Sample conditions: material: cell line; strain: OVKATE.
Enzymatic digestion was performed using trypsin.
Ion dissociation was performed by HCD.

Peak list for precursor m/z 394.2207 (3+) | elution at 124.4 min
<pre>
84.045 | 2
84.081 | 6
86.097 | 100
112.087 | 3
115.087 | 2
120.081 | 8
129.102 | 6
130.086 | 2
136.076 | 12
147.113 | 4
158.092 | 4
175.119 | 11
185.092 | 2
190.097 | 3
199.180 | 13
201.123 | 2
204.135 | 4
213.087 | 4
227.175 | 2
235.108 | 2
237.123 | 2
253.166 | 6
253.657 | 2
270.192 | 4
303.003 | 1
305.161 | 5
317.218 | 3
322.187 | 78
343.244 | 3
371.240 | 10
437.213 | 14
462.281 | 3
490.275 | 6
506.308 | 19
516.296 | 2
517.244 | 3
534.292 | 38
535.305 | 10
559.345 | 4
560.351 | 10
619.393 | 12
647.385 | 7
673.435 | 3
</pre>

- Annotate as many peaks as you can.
  y1+ (175.119); y2+ (322.187); y3+ (437.213); b2+ (270.192); b3+ (371.240); b5+ (647.385); y1-NH3+ (158.092); y2-NH3+ (305.161); y4-NH3+ (517.244); b2-NH3+ (253.166); b4-H2O+ (516.296); a3+ (343.244); a5+ (619.393); int(PD-CO) (185.092); int(PD) (213.087); immonium L/I (86.097); immonium R-NH3 (112.087); immonium F (120.081); immonium Y (136.076)

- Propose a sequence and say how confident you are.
  1) LRTYLPDFR 0.99

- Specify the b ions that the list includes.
  b2, b3 and b5.